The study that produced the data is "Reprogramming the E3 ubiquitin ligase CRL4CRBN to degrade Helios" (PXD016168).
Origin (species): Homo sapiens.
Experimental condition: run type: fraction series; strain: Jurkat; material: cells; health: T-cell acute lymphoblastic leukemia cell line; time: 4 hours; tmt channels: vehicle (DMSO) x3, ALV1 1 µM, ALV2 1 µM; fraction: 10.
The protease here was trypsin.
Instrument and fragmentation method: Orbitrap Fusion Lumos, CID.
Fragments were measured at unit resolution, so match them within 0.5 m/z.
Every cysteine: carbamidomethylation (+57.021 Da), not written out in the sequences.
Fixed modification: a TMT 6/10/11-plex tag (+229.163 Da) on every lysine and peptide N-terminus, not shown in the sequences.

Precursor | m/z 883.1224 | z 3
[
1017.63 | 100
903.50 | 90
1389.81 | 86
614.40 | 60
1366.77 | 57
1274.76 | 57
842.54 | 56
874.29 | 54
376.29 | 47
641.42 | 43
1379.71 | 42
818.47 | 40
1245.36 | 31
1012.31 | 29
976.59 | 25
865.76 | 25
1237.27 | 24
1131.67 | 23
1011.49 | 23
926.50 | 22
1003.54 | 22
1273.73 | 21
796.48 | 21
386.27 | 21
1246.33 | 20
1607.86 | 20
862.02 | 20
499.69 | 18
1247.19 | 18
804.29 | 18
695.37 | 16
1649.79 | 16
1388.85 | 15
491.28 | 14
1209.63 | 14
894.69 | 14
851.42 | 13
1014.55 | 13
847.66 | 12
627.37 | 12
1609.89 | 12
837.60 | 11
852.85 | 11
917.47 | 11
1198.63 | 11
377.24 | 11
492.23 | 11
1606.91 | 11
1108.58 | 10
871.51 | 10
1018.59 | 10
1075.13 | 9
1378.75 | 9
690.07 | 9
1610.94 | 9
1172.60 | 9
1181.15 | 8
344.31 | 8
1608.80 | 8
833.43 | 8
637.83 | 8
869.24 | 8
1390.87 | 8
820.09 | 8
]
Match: GVLDLDRPGEPAGEESPGPLQER
Probability: 99%
Other possibilities: none
Mass error: +0.1 ppm | Share of listed intensity explained: 45% | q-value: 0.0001 | Protein: Histone-lysine N-methyltransferase 2B (KMT2B, Q9UMN6) | Organism: Homo sapiens | Neutral mass: 2646.345 Da
Peak annotations:
[
1017.63 | 100 (y19^2)
903.50 | 90 (y17^2)
1389.81 | 86 (n/a)
614.40 | 60 (b4)
1366.77 | 57 (y13)
1274.76 | 57 (n/a)
842.54 | 56 (b6)
874.29 | 54 (n/a)
376.29 | 47 (n/a)
641.42 | 43 (b10^2 or y18^3)
1379.71 | 42 (n/a)
818.47 | 40 (b14^2)
1245.36 | 31 (n/a)
1012.31 | 29 (n/a)
976.59 | 25 (n/a)
865.76 | 25 (n/a)
1237.27 | 24 (b22^2)
1131.67 | 23 (y21^2)
1011.49 | 23 (n/a)
926.50 | 22 (b16^2)
1003.54 | 22 (b18^2)
1273.73 | 21 (n/a)
796.48 | 21 (y7)
386.27 | 21 (b2)
1246.33 | 20 (n/a)
1607.86 | 20 (n/a)
862.02 | 20 (n/a)
499.69 | 18 (n/a)
1247.19 | 18 (n/a)
804.29 | 18 (n/a)
695.37 | 16 (n/a)
1649.79 | 16 (y16)
1388.85 | 15 (n/a)
491.28 | 14 (n/a)
1209.63 | 14 (n/a)
894.69 | 14 (y17-H2O^2)
851.42 | 13 (n/a)
1014.55 | 13 (n/a)
847.66 | 12 (n/a)
627.37 | 12 (n/a)
1609.89 | 12 (n/a)
837.60 | 11 (n/a)
852.85 | 11 (n/a)
917.47 | 11 (b16-H2O^2)
1198.63 | 11 (y11)
377.24 | 11 (n/a)
492.23 | 11 (n/a)
1606.91 | 11 (n/a)
1108.58 | 10 (b20^2)
871.51 | 10 (n/a)
1018.59 | 10 (n/a)
1075.13 | 9 (y20^2)
1378.75 | 9 (b11)
690.07 | 9 (b11^2)
1610.94 | 9 (n/a)
1172.60 | 9 (n/a)
1181.15 | 8 (y22^2)
344.31 | 8 (n/a)
1608.80 | 8 (n/a)
833.43 | 8 (n/a)
637.83 | 8 (n/a)
869.24 | 8 (n/a)
1390.87 | 8 (n/a)
820.09 | 8 (n/a)
]